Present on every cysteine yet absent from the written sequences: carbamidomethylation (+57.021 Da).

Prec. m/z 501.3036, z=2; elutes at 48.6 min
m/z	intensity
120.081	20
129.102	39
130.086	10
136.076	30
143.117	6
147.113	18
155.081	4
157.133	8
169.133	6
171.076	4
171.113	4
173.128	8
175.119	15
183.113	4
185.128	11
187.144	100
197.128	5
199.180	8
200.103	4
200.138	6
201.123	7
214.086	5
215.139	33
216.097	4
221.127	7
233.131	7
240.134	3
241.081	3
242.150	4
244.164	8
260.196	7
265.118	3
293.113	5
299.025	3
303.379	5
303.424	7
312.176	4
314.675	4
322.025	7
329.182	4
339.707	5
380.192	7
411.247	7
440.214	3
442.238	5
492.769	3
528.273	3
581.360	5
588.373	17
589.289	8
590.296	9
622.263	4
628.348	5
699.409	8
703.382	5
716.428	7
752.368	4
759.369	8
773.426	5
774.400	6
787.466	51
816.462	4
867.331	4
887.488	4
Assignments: nothing assigned
Suggested sequence: no confident match
Measured neutral mass: 1000.593 Da

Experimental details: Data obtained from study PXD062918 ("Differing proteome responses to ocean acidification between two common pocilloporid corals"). Sample species: Stylophora pistillata. Proteolysis: trypsin. The experiment used HCD for fragmentation.